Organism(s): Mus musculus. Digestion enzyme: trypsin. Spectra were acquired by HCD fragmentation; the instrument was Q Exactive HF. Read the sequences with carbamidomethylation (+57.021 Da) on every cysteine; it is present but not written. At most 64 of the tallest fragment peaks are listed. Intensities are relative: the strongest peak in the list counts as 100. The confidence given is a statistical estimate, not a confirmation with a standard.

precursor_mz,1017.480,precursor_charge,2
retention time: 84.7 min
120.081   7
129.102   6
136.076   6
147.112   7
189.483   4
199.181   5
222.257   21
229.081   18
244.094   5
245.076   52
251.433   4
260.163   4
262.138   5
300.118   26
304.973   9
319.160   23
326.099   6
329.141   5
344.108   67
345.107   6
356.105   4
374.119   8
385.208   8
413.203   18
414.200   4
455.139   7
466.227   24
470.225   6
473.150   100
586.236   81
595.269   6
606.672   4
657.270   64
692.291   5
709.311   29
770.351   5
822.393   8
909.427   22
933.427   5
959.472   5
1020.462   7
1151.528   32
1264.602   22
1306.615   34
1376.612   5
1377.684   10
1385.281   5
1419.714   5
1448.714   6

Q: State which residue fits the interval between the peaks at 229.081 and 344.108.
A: Gap 115.027: aspartate (D), residue mass 115.027.

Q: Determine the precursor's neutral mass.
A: Multiplying (m/z − 1.00728) by 2 gives a neutral mass of 2032.945 Da.

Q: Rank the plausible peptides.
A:
1. (ac)-GEDELALLNQSINEFGDK	0.99

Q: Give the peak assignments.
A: 120.08 = imm. F; 129.10 = y_1-18; 147.11 = y_1; 229.08 = b_2; 245.08 = internal ED; 262.14 = y_2; 319.16 = y_3; 326.10 = b_3-18; 344.11 = b_3; 356.11 = internal EDE-18; 374.12 = internal EDE; 455.14 = b_4-18; 466.23 = y_4; 473.15 = b_4; 586.24 = b_5; 595.27 = y_5; 657.27 = b_6; 692.29 = y_6-17; 709.31 = y_6; 770.35 = b_7; 822.39 = y_7; 909.43 = y_8; 1020.46 = y_9-17; 1151.53 = y_10; 1264.60 = y_11; 1377.68 = y_12

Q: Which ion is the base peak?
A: m/z 473.150 is identified as b_4, representing the first 4 residues (GEDE), charge 1+.

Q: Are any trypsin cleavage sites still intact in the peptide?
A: No missed sites.